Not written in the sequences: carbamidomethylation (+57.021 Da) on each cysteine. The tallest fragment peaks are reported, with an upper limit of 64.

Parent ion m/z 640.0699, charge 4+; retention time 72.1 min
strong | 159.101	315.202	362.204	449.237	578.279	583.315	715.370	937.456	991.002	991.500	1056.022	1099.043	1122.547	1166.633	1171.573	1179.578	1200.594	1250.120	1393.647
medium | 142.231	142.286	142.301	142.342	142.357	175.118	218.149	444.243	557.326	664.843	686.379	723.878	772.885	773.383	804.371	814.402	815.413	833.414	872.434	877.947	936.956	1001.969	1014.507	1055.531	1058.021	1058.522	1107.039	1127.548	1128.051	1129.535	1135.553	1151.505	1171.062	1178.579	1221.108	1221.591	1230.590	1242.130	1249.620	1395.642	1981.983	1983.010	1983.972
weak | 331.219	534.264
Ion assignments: 175.118 is y1+; 331.219 is y2+; 159.101 is z1+; 315.202 is z2+; 444.243 is z3+; 557.326 is z4+; 686.379 is z5+; 815.413 is z6+; 583.315 is z9++; 664.843 is z10++; 715.370 is z11++; 772.885 is z12++; 877.947 is z14++; 991.002 is z16++; 1055.531 is z17++; 1099.043 is z18++; 1127.548 is z19++; 1171.062 is z20++; 218.149 is c2+; 362.204 is c4+; 449.237 is c5+; 578.279 is c6+; 804.371 is c8+; 1014.507 is c10+; 1129.535 is c11+; 1230.590 is c12+; 1393.647 is c13+; 872.434 is c16++; 936.956 is c17++; 1058.021 is c19++; 1122.547 is c20++; 1200.594 is c21++; 1166.633 is z9+H+; 773.383 is z12++ 13C; 937.456 is c17++ 13C; 991.500 is z16++ 13C; 1058.522 is c19++ 13C; 1128.051 is z19++ 13C
Proposed peptides:
  TVSGSEEPLPDTYRPPEELERR, firm
Mods: none; Calculated mass: 2556.2456 Da; Precursor mass error: +1.9 ppm; Matched intensity: 70%; Source protein: Opalin (Opalin, Q7M750); Protein's organism: Mus musculus; Measured neutral mass: 2556.250 Da; Residues whose order the peaks leave open: T1-V2, E7-P8, L9-P10, R14-P16

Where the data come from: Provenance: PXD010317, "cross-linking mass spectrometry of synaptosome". The sample is from Mus musculus. The sample: run type: fraction series; strain: C57BL/6; material: cerebellum; extract: synaptosome fraction; treatment: DSSO cross-linking; fraction: SCX fraction 17. Proteolysis was carried out with trypsin. Instrument: LTQ Orbitrap Elite; fragmentation: ETD.